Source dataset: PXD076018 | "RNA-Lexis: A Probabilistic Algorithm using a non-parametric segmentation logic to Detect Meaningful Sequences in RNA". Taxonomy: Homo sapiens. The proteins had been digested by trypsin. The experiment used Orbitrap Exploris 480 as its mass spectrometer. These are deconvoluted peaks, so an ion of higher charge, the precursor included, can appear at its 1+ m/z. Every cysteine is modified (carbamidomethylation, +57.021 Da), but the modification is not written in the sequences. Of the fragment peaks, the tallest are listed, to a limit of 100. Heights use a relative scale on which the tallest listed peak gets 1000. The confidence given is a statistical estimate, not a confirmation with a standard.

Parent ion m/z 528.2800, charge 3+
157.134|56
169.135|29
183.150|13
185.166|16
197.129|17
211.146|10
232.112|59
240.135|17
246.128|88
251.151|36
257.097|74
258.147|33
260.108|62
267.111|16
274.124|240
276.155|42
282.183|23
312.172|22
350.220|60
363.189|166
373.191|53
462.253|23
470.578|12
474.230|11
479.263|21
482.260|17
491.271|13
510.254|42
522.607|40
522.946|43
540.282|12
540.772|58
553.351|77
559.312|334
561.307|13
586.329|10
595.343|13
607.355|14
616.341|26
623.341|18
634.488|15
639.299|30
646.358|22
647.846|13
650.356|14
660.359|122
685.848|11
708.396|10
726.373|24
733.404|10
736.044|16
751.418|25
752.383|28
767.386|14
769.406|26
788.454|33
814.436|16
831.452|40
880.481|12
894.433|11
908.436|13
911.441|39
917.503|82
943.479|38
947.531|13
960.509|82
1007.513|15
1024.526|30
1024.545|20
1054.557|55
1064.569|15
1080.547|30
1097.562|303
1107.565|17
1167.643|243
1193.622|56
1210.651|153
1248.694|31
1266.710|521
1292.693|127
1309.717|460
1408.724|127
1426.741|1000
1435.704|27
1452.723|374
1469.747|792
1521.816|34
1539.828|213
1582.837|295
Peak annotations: 276.155 -> y(2) +EK, 363.189 -> y(3) +S, 462.253 -> y(4) +V, 559.312 -> y(5) +P, 660.359 -> y(6) +T, 831.452 -> y(7) +K[+43.0058], 960.509 -> y(8) +E, 1097.562 -> y(9) +H, 1210.651 -> y(10) +L, 1309.717 -> y(11) +V, 1469.747 -> y(12) +C, 274.124 -> b(2) +LC, 373.191 -> b(3) +V, 623.341 -> b(5) +LH, 312.172 -> b(5) 2+, 752.383 -> b(6) +E, 1024.526 -> b(8) +K[+43.0058]T, 258.147 -> y(2)-H2O, 814.436 -> y(7)-NH3, 943.479 -> y(8)-NH3, 1080.547 -> y(9)-NH3, 540.282 -> y(9)-H2O 2+, 540.772 -> y(9)-NH3 2+, 1193.622 -> y(10)-NH3, 1292.693 -> y(11)-NH3, 646.358 -> y(11)-H2O 2+, 1452.723 -> y(12)-NH3, 726.373 -> y(12)-H2O 2+, 1007.513 -> b(8)-NH3, 246.128 -> a(2), 595.343 -> a(5), 522.607 -> prec-NH3 3+, 1582.837 -> prec, 169.135 -> int(PV-CO), 197.129 -> int(PV), 232.112 -> int(CV-CO), 251.151 -> int(LH), 260.108 -> int(CV), 267.111 -> int(HE), 350.220 -> int(VLH), 479.263 -> int(VLHE), 510.254 -> int(CVLH)
Candidate peptides:
1. LCVLHEK[+43.0058]TPVSEK - 90%
Chemical formula: C68H115N19O22S | Intensity explained: 59% | Backbone bonds with an ion: 11 of 12 | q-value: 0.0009 | Protein: Albumin (ALB, P02769) | Measured neutral mass: 1581.818 Da